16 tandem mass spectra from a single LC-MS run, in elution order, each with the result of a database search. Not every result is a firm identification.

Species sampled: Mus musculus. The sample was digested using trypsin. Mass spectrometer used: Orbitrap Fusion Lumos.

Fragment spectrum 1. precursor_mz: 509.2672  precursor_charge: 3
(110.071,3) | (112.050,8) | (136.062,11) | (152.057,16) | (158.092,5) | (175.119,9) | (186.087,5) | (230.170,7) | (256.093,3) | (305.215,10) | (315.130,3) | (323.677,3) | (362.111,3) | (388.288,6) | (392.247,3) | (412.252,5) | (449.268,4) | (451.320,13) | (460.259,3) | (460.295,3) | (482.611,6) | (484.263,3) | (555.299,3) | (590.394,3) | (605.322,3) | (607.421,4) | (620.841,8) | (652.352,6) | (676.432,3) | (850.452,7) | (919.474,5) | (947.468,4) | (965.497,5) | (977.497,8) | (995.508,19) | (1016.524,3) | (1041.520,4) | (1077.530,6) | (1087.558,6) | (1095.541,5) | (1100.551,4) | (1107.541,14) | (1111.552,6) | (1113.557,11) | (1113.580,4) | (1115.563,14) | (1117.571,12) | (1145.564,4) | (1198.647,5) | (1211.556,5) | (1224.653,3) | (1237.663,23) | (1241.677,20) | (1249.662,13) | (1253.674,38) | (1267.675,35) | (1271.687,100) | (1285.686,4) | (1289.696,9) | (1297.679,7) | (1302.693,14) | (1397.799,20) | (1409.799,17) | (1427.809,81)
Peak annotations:
305.215: cleaved tag
392.247: b1
412.252: y4^2
449.268: b2
451.320: y1
590.394: y2-NH3
605.322: b4-H3PO4
607.421: y2
977.497: b7-H3PO4
1077.530: y6
Best hit: (tmtpro)-SGSS(ph)SERK(tmtpro)
Posterior probability: 55%
Could also be: (tmtpro)-SGS(ph)SSERK(tmtpro) (35%)

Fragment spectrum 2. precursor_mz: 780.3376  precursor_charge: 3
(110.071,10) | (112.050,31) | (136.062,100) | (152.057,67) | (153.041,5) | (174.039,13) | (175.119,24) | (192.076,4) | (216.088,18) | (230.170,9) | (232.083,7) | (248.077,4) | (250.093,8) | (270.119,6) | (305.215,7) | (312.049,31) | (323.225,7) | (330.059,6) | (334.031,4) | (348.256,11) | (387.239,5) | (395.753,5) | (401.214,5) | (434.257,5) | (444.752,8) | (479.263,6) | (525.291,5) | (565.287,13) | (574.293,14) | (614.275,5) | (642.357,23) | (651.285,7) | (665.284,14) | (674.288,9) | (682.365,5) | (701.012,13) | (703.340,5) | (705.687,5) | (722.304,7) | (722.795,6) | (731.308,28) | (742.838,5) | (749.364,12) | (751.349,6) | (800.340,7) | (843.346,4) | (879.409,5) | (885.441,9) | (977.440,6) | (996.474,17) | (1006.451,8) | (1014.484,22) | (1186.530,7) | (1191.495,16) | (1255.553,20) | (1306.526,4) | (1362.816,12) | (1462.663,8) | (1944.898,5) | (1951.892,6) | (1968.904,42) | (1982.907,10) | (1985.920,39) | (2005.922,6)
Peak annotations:
175.119: y1
305.215: cleaved tag
387.239: b4-H3PO4^2
444.752: b5-H3PO4^2
614.275: b8-H3PO4^2
642.357: y5
800.340: b11-H3PO4^2
885.441: y7
996.474: y8-H2O
1014.484: y8
1186.530: y10
1255.553: y11-H3PO4
Best hit: (tmtpro)-S(ph)RSRDS(ph)GDENEPIQER
Posterior probability: 60%
Could also be: (tmtpro)-SRS(ph)RDS(ph)GDENEPIQER (30%)

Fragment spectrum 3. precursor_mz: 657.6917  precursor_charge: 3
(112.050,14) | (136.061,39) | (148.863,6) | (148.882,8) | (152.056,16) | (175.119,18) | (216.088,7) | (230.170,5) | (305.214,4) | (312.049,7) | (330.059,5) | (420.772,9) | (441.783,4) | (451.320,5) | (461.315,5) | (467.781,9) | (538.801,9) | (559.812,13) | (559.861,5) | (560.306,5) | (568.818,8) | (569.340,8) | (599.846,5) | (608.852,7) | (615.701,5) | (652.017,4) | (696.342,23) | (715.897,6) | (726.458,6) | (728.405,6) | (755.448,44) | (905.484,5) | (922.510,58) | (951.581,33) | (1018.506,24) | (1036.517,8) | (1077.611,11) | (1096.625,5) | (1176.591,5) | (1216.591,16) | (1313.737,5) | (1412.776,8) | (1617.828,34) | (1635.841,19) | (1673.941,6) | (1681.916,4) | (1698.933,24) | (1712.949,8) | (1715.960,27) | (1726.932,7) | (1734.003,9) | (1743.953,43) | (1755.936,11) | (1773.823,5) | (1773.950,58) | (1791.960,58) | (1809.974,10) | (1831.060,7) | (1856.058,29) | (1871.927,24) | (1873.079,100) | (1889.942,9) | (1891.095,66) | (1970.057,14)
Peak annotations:
175.119: y1
305.214: cleaved tag
441.783: b5^2
461.315: b1
652.017: parent-NH3^3
726.458: b4
728.405: y7
905.484: y9-NH3
922.510: y9
951.581: b6-H3PO4
1412.776: y14-H3PO4
Best hit: (tmtpro)-RPPARS(ph)PPPASAVQR
Posterior probability: 90%

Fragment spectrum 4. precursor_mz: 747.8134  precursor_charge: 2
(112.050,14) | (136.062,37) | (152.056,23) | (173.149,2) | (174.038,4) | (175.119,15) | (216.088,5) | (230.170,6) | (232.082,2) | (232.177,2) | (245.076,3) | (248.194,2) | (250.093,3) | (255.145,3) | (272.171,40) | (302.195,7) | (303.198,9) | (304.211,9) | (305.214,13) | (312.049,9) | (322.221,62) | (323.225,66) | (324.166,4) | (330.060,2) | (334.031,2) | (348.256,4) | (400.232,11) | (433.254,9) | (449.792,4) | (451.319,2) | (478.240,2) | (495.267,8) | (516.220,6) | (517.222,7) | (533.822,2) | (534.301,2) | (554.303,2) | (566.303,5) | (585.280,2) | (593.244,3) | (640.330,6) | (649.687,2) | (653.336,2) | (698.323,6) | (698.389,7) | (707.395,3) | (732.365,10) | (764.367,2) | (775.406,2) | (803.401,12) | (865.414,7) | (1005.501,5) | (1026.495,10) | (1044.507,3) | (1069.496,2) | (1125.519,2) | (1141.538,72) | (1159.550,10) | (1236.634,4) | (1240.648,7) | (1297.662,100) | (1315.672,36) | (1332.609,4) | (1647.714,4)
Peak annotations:
175.119: y1
255.145: y2-NH3
272.171: y2
305.214: cleaved tag
495.267: y5-H3PO4
566.303: y6-H3PO4
593.244: y5
653.336: y7-H3PO4
Best hit: (tmtpro)-ET(ph)ESAPGS(ph)PR
Posterior probability: 85%

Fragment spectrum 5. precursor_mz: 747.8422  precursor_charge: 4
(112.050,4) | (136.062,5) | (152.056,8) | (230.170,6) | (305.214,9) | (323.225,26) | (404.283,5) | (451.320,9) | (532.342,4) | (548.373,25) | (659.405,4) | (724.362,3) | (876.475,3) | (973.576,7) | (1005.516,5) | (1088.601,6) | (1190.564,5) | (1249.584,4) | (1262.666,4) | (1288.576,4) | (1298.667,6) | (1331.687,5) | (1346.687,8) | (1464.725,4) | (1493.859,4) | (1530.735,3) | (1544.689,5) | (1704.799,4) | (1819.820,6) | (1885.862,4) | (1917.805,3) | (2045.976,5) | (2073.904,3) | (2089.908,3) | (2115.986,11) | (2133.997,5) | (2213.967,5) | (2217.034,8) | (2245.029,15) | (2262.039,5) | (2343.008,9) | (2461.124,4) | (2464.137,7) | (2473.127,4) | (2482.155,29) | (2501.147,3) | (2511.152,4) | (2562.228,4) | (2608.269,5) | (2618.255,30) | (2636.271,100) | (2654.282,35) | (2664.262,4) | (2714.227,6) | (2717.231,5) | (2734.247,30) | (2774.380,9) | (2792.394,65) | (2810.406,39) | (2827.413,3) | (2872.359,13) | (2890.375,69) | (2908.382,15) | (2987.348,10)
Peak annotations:
305.214: cleaved tag
404.283: b1
451.320: y1
532.342: b2
548.373: y2
659.405: y3-H2O
876.475: b5
973.576: y6-H3PO4
1005.516: b6
1088.601: y7-H3PO4
1262.666: b8
1331.687: b9-H3PO4
1346.687: y9-H3PO4
1544.689: b10
1704.799: b12-H3PO4
1819.820: b13-H3PO4
1885.862: y13-H3PO4
1917.805: b13
2073.904: b14
2213.967: b16-H3PO4
2343.008: b17-H3PO4
Best hit: (tmtpro)-VQSQEETRS(ph)DEEDRAS(ph)EPK(tmtpro)
Posterior probability: 85%
Could also be: (tmtpro)-VQSQEET(ph)RSDEEDRAS(ph)EPK(tmtpro) (10%)

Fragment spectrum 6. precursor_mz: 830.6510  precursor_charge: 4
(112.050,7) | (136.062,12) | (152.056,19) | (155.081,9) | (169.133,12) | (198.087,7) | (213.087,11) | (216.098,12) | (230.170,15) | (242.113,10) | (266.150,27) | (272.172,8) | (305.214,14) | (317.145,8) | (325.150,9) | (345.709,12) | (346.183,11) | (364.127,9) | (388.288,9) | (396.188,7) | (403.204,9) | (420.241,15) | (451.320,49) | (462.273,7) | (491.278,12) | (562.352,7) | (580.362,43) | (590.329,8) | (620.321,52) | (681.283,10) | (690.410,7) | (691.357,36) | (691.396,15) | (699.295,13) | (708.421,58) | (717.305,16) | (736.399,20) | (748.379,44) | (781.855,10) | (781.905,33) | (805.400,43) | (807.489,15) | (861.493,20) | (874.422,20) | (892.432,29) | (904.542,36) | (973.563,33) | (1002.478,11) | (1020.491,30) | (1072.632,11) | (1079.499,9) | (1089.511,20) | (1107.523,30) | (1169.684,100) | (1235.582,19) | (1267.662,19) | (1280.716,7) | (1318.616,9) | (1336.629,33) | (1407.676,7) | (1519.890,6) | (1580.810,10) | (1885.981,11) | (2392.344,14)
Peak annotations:
155.081: int. PG
198.087: int. SQ-H2O
216.098: int. SQ
242.113: int. PGS
305.214: cleaved tag
317.145: int. SQT
345.709: y3-H2O^2
364.127: int. PVS(ph)
420.241: b1
451.320: y1
491.278: b2
562.352: y2-H2O
580.362: y2
620.321: b3
690.410: y3-H2O
691.357: b4
691.396: y3-NH3
708.421: y3
748.379: b5
805.400: b6
807.489: y4
874.422: b7-H2O
892.432: b7
904.542: y5
973.563: y6-H3PO4
1002.478: b8-H2O
1020.491: b8
1072.632: y7-H3PO4
1089.511: b9-H2O
1107.523: b9
1169.684: y8-H3PO4
1235.582: b10
1267.662: y8
1318.616: b11-H2O
1336.629: b11
1885.981: y16-H3PO4
Best hit: (tmtpro)-DAEAGGSQSQTPGSTASSEPVS(ph)PVQEK(tmtpro)
Posterior probability: 99%

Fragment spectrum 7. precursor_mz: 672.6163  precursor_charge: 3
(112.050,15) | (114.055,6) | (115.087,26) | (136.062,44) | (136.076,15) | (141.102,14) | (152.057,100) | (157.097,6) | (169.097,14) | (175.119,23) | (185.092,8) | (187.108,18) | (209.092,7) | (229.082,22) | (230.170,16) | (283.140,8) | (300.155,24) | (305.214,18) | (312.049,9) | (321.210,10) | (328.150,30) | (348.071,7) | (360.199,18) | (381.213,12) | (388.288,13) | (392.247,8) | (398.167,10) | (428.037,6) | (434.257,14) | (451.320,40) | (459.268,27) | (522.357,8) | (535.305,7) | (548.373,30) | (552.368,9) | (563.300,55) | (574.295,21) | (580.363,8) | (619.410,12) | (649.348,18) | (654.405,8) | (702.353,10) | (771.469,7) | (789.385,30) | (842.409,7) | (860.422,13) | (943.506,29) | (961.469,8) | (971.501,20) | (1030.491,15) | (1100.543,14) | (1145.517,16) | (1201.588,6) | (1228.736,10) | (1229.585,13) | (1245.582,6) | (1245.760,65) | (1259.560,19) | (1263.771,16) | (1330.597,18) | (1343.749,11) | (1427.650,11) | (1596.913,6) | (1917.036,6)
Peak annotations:
114.055: b1
136.076: Y immonium
175.119: y1
229.082: b2
283.140: int. PAN
300.155: a3
328.150: b3
360.199: y3
398.167: int. PAND
459.268: y4
574.295: y5
702.353: y6
789.385: y7
842.409: y8-H2O
860.422: y8
961.469: y9
1030.491: y10-H3PO4
1145.517: y11-H3PO4
1259.560: y12-H3PO4
1330.597: y13-H3PO4
1427.650: y14-H3PO4
Best hit: (ac)-ADVYPANDS(ph)TASQDVANR
Posterior probability: 90%
Could also be: (ac)-ADVYPANDST(ph)ASQDVANR (5%)

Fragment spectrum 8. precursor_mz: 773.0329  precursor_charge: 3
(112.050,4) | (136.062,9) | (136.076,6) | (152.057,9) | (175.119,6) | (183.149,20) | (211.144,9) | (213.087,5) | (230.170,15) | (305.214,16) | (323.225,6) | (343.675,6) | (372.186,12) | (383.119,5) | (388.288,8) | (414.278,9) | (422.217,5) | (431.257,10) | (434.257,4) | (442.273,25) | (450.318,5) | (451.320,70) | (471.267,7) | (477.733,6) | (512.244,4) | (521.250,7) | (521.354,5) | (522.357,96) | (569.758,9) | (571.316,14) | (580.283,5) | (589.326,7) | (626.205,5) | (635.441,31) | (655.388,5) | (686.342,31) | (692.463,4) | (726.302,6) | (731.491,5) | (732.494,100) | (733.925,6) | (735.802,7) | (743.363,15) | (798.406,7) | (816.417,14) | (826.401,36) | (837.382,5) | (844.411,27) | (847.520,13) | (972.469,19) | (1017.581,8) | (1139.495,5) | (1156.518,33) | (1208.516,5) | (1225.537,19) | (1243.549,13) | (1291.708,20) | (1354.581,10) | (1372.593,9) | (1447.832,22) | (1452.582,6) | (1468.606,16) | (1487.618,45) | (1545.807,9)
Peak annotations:
183.149: int. PL-CO
211.144: int. PL
213.087: int. DP
305.214: cleaved tag
343.675: b3^2
372.186: b4^2
414.278: a1
442.273: b1
451.320: y1
477.733: b6-H2O^2
521.250: b7-H3PO4^2
522.357: y2
571.316: b2
635.441: y3
686.342: b3
732.494: y4
743.363: b4
816.417: a5
826.401: b5-H2O
844.411: b5
847.520: y5
972.469: b6
1156.518: b8-H3PO4
1243.549: b9-H3PO4
1372.593: b10-H3PO4
1487.618: b11-H3PO4
Best hit: (tmtpro)-HEDGTQS(ph)DSEDPLAK(tmtpro)
Posterior probability: 95%

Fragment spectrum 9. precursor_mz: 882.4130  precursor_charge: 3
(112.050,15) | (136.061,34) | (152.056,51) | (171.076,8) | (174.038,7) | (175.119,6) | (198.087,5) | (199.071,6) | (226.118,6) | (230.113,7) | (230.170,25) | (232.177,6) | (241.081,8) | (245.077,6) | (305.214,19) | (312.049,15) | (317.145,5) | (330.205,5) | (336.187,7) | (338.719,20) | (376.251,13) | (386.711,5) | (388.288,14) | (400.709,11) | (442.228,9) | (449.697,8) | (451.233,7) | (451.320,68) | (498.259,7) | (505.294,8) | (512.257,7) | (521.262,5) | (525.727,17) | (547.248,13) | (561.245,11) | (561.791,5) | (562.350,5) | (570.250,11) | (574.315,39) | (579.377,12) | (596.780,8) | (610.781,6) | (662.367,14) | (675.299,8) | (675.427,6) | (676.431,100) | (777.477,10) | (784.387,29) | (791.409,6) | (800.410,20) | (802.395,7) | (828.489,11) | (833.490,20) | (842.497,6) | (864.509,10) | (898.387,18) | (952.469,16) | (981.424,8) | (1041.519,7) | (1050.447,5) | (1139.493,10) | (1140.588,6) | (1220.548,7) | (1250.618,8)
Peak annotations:
305.214: cleaved tag
317.145: int. STQ
330.205: y3-NH3^2
338.719: y3^2
376.251: b1
451.320: y1
505.294: b2
562.350: y2-NH3
574.315: b3-H3PO4
579.377: y2
676.431: y3
777.477: y4
800.410: b5-H3PO4
864.509: y5
898.387: b5
981.424: b6-H2O
1139.493: b8-H3PO4
Best hit: (tmtpro)-AES(ph)PETS(ph)AVESTQSTPQK(tmtpro)
Posterior probability: 80%
Could also be: (tmtpro)-AES(ph)PET(ph)SAVESTQSTPQK(tmtpro) (10%)

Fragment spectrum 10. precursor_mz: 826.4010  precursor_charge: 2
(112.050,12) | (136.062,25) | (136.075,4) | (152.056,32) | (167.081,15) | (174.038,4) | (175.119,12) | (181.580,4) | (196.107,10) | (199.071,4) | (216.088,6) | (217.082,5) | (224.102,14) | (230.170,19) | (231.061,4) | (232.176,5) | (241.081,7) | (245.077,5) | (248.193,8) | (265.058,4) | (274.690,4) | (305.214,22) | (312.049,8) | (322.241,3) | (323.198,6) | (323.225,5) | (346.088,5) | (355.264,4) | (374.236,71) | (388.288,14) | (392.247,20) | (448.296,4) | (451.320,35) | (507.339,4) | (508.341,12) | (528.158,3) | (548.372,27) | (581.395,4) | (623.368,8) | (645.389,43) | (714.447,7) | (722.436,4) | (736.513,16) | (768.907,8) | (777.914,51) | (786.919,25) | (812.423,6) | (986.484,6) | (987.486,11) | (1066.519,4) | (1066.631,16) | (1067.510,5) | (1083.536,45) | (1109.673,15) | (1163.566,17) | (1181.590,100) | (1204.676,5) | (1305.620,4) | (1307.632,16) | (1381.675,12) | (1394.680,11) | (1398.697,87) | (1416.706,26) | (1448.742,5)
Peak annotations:
175.119: y1
305.214: cleaved tag
986.484: y9
1066.519: y10-NH3
1083.536: y10
1163.566: y11-NH3
Best hit: (tmtpro)-S(ph)PPPGMGLNQNR
Posterior probability: 90%

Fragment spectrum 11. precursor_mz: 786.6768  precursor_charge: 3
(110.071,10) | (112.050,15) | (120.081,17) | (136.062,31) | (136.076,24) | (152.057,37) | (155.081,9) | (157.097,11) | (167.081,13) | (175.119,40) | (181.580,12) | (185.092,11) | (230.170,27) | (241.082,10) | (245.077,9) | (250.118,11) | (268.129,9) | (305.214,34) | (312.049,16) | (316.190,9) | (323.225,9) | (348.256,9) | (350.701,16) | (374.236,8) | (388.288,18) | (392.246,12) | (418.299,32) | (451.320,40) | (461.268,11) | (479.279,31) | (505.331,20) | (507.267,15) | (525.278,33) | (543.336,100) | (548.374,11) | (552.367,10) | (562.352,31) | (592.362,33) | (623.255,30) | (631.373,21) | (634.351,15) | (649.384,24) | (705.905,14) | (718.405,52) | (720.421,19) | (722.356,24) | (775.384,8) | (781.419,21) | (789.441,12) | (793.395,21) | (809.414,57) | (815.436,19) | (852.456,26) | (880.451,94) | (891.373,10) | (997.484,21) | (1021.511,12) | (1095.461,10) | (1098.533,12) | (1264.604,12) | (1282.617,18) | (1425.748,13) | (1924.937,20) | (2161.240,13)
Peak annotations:
120.081: F immonium
175.119: y1
305.214: cleaved tag
418.299: b1
505.331: b2
525.278: y5-H3PO4
562.352: b3
623.255: y5
631.373: b4-H2O
649.384: b4
781.419: a5
809.414: b5
852.456: a6
880.451: b6
891.373: y8-H3PO4
1095.461: y10-H3PO4
Best hit: (tmtpro)-LSGSC(cam)APSTGFAS(ph)QPS(ph)SPR
Posterior probability: 50%
Could also be: (tmtpro)-LSGSC(cam)APSTGFAS(ph)QPSS(ph)PR (45%)

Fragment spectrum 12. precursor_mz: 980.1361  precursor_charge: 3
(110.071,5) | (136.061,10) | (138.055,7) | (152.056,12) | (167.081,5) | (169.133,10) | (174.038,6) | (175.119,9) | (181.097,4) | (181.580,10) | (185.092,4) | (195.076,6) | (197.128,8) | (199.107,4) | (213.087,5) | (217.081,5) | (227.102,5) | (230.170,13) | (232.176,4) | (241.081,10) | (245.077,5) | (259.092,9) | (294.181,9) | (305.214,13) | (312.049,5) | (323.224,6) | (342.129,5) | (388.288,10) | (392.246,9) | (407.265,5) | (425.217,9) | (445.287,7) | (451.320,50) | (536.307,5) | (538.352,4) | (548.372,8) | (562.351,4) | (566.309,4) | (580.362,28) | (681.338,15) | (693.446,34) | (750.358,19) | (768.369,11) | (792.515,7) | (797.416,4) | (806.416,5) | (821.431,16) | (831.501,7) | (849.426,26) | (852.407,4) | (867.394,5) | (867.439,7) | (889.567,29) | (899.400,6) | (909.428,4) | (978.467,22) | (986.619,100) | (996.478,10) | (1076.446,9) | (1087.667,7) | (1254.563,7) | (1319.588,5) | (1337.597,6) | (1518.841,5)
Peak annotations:
169.133: int. PV-CO
181.097: int. TP-H2O
197.128: int. PV
199.107: int. TP
217.081: int. DT
241.081: int. EE-H2O
259.092: int. EE
294.181: int. PPV
305.214: cleaved tag
392.246: b1
407.265: int. PPVL
445.287: y5^2
451.320: y1
536.307: int. PPVLE
562.351: y2-H2O
566.309: b3
580.362: y2
681.338: b4
693.446: y3
750.358: b5-H2O
768.369: b5
792.515: y4
849.426: b6-H2O
867.439: b6
889.567: y5
978.467: b7-H2O
986.619: y6
996.478: b7
1087.667: y7
1254.563: b9
1337.597: b10-H3PO4
Best hit: (tmtpro)-SSSDSVEEET(ph)VDSDTPPVLEK(tmtpro)
Posterior probability: 45%
Could also be: (tmtpro)-SSSDSVEEETVDS(ph)DTPPVLEK(tmtpro) (45%); (tmtpro)-SSSDSVEEETVDSDT(ph)PPVLEK(tmtpro) (5%)

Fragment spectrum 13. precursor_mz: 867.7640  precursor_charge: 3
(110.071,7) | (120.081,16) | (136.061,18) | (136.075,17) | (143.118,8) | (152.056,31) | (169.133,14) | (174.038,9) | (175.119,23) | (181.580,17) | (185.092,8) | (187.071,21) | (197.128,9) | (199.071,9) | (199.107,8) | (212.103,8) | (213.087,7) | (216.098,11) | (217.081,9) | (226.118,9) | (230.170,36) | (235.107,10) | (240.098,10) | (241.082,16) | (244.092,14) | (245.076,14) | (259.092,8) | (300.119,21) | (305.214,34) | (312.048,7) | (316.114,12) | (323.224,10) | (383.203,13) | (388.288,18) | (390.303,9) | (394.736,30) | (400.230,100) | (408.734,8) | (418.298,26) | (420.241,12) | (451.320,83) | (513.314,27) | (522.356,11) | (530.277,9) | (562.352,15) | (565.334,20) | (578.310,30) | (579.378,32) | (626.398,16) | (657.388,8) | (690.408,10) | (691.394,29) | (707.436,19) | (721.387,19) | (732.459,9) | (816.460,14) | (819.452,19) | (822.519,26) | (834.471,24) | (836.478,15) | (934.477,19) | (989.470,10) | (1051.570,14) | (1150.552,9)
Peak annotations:
120.081: F immonium
244.092: int. GEG
305.214: cleaved tag
390.303: a1
418.298: b1
451.320: y1
562.352: y2-NH3
565.334: b2
579.378: y2
690.408: y3-NH3
707.436: y3
721.387: b4-H3PO4
819.452: y4-NH3
834.471: b5-H3PO4
836.478: y4
989.470: b6
1051.570: y6
Best hit: (tmtpro)-IM(ox)SS(ph)IGEGIDFSQEQQK(tmtpro)
Posterior probability: 60%
Could also be: (tmtpro)-IM(ox)S(ph)SIGEGIDFSQEQQK(tmtpro) (35%)

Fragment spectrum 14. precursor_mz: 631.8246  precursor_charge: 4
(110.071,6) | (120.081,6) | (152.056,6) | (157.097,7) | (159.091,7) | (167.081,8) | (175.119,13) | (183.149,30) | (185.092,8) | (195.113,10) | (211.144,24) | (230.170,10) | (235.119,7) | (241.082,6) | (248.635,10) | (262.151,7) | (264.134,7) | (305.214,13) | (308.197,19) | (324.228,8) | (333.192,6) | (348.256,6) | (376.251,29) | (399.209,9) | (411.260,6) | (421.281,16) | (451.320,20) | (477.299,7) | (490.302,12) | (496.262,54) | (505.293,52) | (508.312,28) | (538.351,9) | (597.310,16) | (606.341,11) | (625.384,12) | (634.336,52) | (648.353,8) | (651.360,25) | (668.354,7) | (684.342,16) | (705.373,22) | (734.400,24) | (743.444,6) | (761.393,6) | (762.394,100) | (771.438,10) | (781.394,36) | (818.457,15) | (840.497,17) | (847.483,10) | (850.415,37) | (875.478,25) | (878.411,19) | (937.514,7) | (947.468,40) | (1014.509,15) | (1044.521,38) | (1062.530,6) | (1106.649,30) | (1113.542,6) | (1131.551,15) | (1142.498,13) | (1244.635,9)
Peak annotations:
110.071: H immonium
157.097: int. SP-CO
167.081: int. SP-H2O
175.119: y1
183.149: int. LP-CO
185.092: int. SP
195.113: int. PP
211.144: int. LP
235.119: int. PH
248.635: y4^2
262.151: y2
305.214: cleaved tag
308.197: int. LPP
324.228: int. PLL
348.256: a1
376.251: b1
399.209: y3
411.260: int. PLLS
421.281: int. LPPL
477.299: a2
496.262: y4
505.293: b2
508.312: int. PPLLS
597.310: y5
606.341: a3
634.336: b3
684.342: y6
734.400: a4
762.394: b4
781.394: y7
847.483: a5
850.415: y8-H3PO4
875.478: b5
947.468: y9-H3PO4
1044.521: y10-H3PO4
1131.551: y11-H3PO4
1142.498: y10
1244.635: y12-H3PO4
Best hit: (tmtpro)-AEEQLPPLLSPPS(ph)PSTPHSR
Posterior probability: 99%

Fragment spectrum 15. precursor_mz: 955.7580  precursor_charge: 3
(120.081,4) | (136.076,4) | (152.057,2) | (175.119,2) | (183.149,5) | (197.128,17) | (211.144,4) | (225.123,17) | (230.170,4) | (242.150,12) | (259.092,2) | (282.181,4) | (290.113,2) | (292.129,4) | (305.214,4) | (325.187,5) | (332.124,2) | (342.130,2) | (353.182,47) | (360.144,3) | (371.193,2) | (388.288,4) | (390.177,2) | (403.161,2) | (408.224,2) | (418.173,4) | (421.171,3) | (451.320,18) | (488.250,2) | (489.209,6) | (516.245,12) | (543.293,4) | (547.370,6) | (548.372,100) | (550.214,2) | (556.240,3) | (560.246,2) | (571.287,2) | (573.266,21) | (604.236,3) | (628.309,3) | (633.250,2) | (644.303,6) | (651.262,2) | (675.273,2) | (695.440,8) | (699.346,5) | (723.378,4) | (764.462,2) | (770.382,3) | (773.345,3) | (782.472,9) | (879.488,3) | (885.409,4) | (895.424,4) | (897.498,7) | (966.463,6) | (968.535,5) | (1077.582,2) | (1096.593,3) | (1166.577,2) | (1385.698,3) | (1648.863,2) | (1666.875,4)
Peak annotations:
120.081: F immonium
136.076: Y immonium
183.149: int. PL-CO
211.144: int. PL
225.123: b2-H3PO4
242.150: int. LQ
259.092: int. EE
282.181: int. PLA
292.129: int. QY
305.214: cleaved tag
353.182: b3-H3PO4
421.171: int. YGAE
451.320: y1
516.245: b4-H3PO4
548.372: y2
573.266: b5-H3PO4
644.303: b6-H3PO4
695.440: y3
764.462: y4-H2O
773.345: b7-H3PO4
782.472: y4
879.488: y5-H2O
897.498: y5
968.535: y6
1096.593: y8
1385.698: y11-H3PO4
1666.875: y14-H3PO4
Best hit: (ac)-S(ph)LQYGAEETPLAGS(ph)YGAADSFPK(tmtpro)
Posterior probability: 80%
Could also be: (ac)-S(ph)LQYGAEET(ph)PLAGSYGAADSFPK(tmtpro) (15%)

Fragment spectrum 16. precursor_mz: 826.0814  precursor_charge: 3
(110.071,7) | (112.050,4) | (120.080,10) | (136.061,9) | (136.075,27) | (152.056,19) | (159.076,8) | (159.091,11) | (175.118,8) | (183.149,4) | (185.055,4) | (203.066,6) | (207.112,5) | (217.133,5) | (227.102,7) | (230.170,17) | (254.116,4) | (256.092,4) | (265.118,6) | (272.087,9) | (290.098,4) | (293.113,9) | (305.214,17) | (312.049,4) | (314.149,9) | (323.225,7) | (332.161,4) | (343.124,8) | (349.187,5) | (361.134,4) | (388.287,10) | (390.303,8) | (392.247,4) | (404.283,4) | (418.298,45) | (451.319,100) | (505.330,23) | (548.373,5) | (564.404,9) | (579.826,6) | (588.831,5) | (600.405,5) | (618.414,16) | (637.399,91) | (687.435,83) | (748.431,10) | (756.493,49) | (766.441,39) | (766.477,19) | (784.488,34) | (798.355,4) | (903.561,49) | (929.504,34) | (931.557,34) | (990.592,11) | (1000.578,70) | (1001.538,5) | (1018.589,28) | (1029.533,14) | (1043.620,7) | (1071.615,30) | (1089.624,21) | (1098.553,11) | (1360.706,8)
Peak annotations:
120.080: F immonium
136.075: Y immonium
159.076: int. SA
159.091: W immonium
185.055: int. SD-H2O
203.066: int. SD
265.118: int. YE-CO
272.087: int. SDS-H2O
290.098: int. SDS
293.113: int. YE
305.214: cleaved tag
314.149: int. PFS-H2O
332.161: int. PFS
361.134: int. SASD
390.303: a1
418.298: b1
451.319: y1
505.330: b2
600.405: b3-H2O
618.414: b3
637.399: y2
687.435: b4-H3PO4
748.431: y3-H2O
766.441: y3
784.488: b5-H3PO4
929.504: y4
931.557: b6-H3PO4
1001.538: a6
1018.589: b7-H3PO4
1029.533: b6
1089.624: b8-H3PO4
1098.553: b7-H2O
Best hit: (tmtpro)-ISLS(ph)PFSASDSAYEWK(tmtpro)
Posterior probability: 99%